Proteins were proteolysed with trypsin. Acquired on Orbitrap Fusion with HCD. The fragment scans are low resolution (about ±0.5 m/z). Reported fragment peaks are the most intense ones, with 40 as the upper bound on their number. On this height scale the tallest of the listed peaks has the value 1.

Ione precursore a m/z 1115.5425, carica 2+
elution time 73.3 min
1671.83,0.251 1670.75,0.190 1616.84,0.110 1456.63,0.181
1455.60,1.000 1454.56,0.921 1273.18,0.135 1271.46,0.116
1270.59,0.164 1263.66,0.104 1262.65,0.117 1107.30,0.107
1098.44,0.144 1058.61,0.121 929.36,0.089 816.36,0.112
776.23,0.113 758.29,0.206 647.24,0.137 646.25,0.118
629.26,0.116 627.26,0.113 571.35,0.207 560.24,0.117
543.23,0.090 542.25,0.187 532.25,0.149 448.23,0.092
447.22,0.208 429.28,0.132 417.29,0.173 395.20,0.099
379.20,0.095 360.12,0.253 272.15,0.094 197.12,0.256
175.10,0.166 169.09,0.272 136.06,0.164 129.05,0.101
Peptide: PVYSLSEPSPDELAVNDELR 0.99
Modified residues: none
Molecular formula: C97H152N24O36
Theoretical neutral mass: 2229.0801 Da
Mass error: -4.3 ppm
Matched intensity: 74%
Observed mass: 2229.070 Da
Specificity: one end was not made by the enzyme
Order not fixed by the main ion series: P1-V2, P8-S9, P10-D11, A14-V15, E18-L19
Fragment ions:
1671.83,0.251 [unassigned] 1670.75,0.190 [y15+] 1616.84,0.110 [unassigned] 1456.63,0.181 [unassigned]
1455.60,1.000 [y13+ iso1] 1454.56,0.921 [y13+] 1273.18,0.135 [unassigned] 1271.46,0.116 [y11+ iso1]
1270.59,0.164 [y11+] 1263.66,0.104 [unassigned] 1262.65,0.117 [unassigned] 1107.30,0.107 [unassigned]
1098.44,0.144 [unassigned] 1058.61,0.121 [y9+] 929.36,0.089 [y8+] 816.36,0.112 [y7+]
776.23,0.113 [b7+] 758.29,0.206 [b7-H2O+] 647.24,0.137 [b6+] 646.25,0.118 [y5+]
629.26,0.116 [b6-H2O+ or y5-NH3+] 627.26,0.113 [unassigned] 571.35,0.207 [unassigned] 560.24,0.117 [b5+]
543.23,0.090 [b5-H2O+ iso1] 542.25,0.187 [b5-H2O+] 532.25,0.149 [y4+] 448.23,0.092 [unassigned]
447.22,0.208 [b4+] 429.28,0.132 [b4-H2O+] 417.29,0.173 [y3+] 395.20,0.099 [unassigned]
379.20,0.095 [unassigned] 360.12,0.253 [b3+] 272.15,0.094 [unassigned] 197.12,0.256 [b2+]
175.10,0.166 [y1+] 169.09,0.272 [a2+] 136.06,0.164 [immonium Y] 129.05,0.101 [unassigned]